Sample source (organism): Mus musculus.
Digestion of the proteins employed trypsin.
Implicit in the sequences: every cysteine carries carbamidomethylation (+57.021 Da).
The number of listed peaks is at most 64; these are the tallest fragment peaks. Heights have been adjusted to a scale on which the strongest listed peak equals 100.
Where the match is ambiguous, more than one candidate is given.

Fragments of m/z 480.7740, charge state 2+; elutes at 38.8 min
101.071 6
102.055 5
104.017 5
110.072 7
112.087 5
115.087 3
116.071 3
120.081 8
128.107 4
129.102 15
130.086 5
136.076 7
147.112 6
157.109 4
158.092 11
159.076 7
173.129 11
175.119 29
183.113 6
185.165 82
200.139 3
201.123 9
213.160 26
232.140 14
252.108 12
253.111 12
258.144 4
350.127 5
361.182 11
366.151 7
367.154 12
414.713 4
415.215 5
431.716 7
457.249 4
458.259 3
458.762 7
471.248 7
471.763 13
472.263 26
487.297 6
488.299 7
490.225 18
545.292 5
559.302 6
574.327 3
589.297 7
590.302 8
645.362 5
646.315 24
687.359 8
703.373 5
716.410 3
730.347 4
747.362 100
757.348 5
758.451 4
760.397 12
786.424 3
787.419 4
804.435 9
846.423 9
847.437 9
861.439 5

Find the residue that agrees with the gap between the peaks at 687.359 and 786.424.
Subtraction gives 99.065, which matches the residue mass of valine (V) (99.068).

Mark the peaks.
175.119 = y1, 590.302 = y5, 804.435 = y7, 559.302 = b5, 687.359 = b6, 786.424 = b7, 157.109 = y1-H2O, 158.092 = y1-NH3, 787.419 = y7-NH3, 471.763 = precursor-H2O(2+), 472.263 = precursor-NH3(2+), 101.071 = Q immonium, 112.087 = R-NH3 immonium

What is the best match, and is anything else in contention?
RTLGMQVR
Estimated confidence: 98%

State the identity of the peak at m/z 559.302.
The peak at m/z 559.302 is the ion b5, which here means the first 5 residues (RTLGM), charge 1+.

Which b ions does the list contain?
b5, b6 and b7.

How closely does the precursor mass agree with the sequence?
Computed m/z 480.7740, giving 0.0 ppm error.